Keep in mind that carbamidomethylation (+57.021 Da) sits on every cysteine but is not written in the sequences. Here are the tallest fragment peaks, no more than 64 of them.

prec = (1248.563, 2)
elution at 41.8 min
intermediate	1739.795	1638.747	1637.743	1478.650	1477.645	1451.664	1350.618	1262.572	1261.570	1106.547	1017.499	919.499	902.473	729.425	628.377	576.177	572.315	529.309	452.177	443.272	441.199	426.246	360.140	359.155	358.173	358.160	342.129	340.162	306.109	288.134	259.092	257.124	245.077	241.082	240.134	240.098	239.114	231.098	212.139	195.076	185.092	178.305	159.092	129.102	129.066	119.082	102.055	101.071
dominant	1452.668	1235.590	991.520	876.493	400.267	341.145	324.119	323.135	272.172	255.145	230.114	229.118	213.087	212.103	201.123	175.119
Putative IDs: no reliable match
Precursor neutral mass: 2495.111 Da

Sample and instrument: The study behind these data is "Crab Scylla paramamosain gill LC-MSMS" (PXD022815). This one is from Scylla paramamosain. The peptides result from digestion with trypsin. Spectra were recorded on Orbitrap Fusion Lumos using HCD fragmentation.